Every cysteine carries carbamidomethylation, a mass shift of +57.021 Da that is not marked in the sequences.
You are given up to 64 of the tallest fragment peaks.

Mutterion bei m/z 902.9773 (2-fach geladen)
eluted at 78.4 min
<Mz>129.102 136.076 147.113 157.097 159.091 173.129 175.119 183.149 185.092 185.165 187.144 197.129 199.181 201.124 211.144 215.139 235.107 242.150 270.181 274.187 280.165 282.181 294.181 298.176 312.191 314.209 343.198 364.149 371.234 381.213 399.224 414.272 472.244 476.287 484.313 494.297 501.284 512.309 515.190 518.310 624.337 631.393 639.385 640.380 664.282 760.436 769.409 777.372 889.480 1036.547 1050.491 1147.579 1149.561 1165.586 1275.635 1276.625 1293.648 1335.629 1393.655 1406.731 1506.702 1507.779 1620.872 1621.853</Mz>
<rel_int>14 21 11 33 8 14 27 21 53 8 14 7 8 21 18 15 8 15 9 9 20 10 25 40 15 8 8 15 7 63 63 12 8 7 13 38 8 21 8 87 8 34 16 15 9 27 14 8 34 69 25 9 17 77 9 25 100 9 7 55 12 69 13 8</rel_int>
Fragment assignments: 1293.648 y10, 518.310 y4, 1165.586 y9, 1507.779 y12, 1036.547 y8, 381.213 b4-H2O, 399.224 b4, 1406.731 y11, 185.092 b2, 298.176 b3, 494.297 b5-H2O, 889.480 y7, 631.393 y5, 157.097 a2, 760.436 y6, 175.119 y1, 294.181 internal PIT-H2O, 1276.625 y10-NH3, 512.309 b5, 183.149 internal PI-CO, 280.165 b3-H2O, 211.144 internal PI, 312.191 internal PIT, 242.150 internal LQ, 215.139 internal IT, 769.409 b7, 187.144 internal IT-CO, 484.313 a5, 1620.872 y13, 1275.635 y10-H2O, 1147.579 y9-H2O, 274.187 y2, 270.181 a3, 501.284 y4-NH3, 472.244 internal TLQE, 343.198 internal TLQ, 197.129 internal IT-H2O
Candidate: SPITLQEFEELPFVR
Confidence: 99%
Chemical formula: C84H129N19O25
Precursor error: -0.4 ppm
Bond coverage: 12 of 14
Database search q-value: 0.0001
Protein: LIM zinc-binding domain-containing protein (PSYICH_LOCUS2982, A0A9P0CG62)
Position in protein: 555-569
Organism: Psylliodes chrysocephalus
Neutral mass: 1803.940 Da
Order taken from the database: S1-P2, P12-F13

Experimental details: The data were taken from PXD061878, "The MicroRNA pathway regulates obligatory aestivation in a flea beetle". The sample analysed here came from Psylliodes chrysocephalus. Sample conditions: material: whole body, adult females (pool of 4). Proteolysis: trypsin. The instrument was Q Exactive, and the fragmentation method was HCD.